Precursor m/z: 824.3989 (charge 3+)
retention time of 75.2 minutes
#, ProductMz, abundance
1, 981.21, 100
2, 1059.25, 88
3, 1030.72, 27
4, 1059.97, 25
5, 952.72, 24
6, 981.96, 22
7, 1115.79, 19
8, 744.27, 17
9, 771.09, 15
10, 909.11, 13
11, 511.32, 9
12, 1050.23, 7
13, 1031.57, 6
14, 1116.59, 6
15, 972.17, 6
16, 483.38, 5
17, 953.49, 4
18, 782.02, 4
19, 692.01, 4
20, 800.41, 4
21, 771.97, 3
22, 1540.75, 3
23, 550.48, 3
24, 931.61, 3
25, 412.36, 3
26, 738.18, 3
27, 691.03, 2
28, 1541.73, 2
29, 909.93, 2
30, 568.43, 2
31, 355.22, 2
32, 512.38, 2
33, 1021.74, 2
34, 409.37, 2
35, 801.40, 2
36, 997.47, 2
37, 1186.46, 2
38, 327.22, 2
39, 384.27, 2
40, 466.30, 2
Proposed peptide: AGILGVGSYLPEQSYDNFHFEK, 90%
Modifications: none
Calculated mass: 2470.1805 Da
Precursor error: -2.3 ppm
Matched intensity: 80%
Bond coverage: 8 of 21
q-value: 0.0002
Protein's organism: Clostridioides difficile
Order not shown by the fragments: A1-G2, Y9-L10, P11-K22
Marked peaks: 355.22 -> b4+, 412.36 -> b5+, 483.38 -> a6+, 511.32 -> b6+, 512.38 -> b6+ M+1, 568.43 -> b7+, 744.27 -> y19+++, 771.09 -> y12++, 782.02 -> y20+++, 800.41 -> b9-H2O+, 801.40 -> b9-H2O+ M+1, 909.11 -> y14++, 931.61 -> b10+, 952.72 -> y15++, 972.17 -> y16-H2O++, 981.21 -> y16++, 1021.74 -> y17-H2O++, 1030.72 -> y17++, 1050.23 -> y18-H2O++, 1059.25 -> y18++, 1115.79 -> y19++, 1540.75 -> y12+, 1541.73 -> y12+ M+1

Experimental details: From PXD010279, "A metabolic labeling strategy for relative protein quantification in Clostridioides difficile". The sample was obtained from Clostridioides difficile 630. Conditions of this sample: strain: 630Δerm; material: cells; extract: cytosolic protein fraction; medium: brain heart infusion (BHI) complex medium; time: late exponential phase; internal standard: 15N-labelled cells grown on 15N-CDCM. Cleavage enzyme: trypsin. Tandem mass spectra were obtained on LTQ Orbitrap Velos by means of CID fragmentation. MS2 resolution: low (0.5 m/z tolerance).